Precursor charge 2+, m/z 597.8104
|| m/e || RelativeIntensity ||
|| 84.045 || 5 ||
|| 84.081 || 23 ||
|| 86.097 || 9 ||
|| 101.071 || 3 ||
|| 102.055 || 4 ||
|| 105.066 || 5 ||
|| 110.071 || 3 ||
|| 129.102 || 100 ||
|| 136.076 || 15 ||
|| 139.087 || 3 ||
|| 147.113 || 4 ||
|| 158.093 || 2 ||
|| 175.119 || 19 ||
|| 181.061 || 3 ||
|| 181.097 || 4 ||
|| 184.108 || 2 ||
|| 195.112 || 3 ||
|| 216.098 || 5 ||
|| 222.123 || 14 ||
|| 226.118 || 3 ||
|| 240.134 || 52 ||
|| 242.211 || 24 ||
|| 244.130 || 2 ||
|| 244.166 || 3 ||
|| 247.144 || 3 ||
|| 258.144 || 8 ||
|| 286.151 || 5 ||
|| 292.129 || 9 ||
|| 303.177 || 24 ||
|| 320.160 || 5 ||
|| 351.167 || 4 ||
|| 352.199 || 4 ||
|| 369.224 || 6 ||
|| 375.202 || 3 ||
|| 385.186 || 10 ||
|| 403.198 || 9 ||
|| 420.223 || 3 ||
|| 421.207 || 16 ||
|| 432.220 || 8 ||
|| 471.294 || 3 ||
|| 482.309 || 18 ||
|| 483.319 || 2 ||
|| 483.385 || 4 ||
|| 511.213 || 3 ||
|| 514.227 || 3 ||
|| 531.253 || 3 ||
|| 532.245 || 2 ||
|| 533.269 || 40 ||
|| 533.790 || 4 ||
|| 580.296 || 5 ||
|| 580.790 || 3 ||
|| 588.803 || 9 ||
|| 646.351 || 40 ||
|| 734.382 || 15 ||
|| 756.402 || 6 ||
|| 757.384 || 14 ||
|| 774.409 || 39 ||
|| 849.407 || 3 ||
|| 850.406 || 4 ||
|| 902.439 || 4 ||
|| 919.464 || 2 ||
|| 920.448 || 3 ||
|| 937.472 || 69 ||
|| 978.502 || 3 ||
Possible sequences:
1. EKYQLTEQR, probability 99%
Modified residues: none; Molecular formula: C51H83N15O18; Error: +1.8 ppm; Explained intensity: 61%; Species: Danio rerio; Observed mass: 1193.606 Da
Fragment matches: 84.045 -> immonium E-H2O | 84.081 -> immonium K-NH3 | 86.097 -> immonium L/I | 101.071 -> immonium Q | 102.055 -> a1 | 136.076 -> immonium Y | 158.093 -> y1-NH3 | 175.119 -> y1 | 240.134 -> b2-H2O | 258.144 -> b2 | 286.151 -> y2-NH3 | 292.129 -> int. YQ | 303.177 -> y2 | 403.198 -> b3-H2O | 420.223 -> int. KYQ | 421.207 -> b3 | 432.220 -> y3 | 531.253 -> b4-H2O | 532.245 -> b4-NH3 | 533.269 -> y4 | 588.803 -> precursor-H2O²⁺ | 646.351 -> y5 | 756.402 -> y6-H2O | 757.384 -> y6-NH3 | 774.409 -> y6 | 919.464 -> y7-H2O | 920.448 -> y7-NH3 | 937.472 -> y7

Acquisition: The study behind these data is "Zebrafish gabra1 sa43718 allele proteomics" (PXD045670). Sample organism: Danio rerio. Sample details: material: whole brain homogenate. Protein digestion was performed with trypsin. MS instrument: Q Exactive.